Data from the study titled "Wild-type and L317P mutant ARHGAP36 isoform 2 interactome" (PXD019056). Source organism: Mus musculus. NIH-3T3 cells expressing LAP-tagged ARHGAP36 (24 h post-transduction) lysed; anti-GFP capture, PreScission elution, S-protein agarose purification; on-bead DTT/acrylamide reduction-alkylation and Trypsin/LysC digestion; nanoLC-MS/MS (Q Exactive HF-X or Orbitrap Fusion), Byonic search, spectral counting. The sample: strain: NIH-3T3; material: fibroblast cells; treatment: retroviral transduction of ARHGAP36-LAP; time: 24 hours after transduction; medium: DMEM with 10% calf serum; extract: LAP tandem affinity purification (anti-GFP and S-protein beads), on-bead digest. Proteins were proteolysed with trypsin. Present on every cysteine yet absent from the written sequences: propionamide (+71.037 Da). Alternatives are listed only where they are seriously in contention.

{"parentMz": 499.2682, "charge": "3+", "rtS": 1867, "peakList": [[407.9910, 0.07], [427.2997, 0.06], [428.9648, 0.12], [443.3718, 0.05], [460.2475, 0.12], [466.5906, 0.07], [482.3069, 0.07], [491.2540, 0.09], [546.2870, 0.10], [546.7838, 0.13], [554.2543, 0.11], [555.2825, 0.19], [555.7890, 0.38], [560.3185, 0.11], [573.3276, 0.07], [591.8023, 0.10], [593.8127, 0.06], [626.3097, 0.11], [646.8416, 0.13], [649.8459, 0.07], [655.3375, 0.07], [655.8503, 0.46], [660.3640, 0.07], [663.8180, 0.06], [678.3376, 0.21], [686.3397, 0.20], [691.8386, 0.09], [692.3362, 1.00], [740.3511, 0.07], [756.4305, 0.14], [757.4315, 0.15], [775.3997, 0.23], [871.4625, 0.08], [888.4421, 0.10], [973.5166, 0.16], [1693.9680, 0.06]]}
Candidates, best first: {"SVSIHTDPVHIYK": "99%"}
Modifications: none
Elemental formula: C68H106N18O20
Calculated mass: 1494.7831 Da
Precursor mass error: -0.2 ppm
Intensity explained: 20%
Backbone bonds with an ion: 6 of 12
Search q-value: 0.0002
Neutral mass: 1494.783 Da
Order not fixed by the main ion series: S1-V2, S3-I4, H5-T6, P8-V9, H10-I11, Y12-K13
Assigned peaks: 546.2870 is y9-H2O 2+ | 546.7838 is y9-NH3 2+ | 555.2825 is y9 2+ | 560.3185 is y4 | 593.8127 is b11 2+ | 646.8416 is y11-NH3 2+ | 655.3375 is y11 2+ | 740.3511 is b7 | 756.4305 is y6 | 871.4625 is y7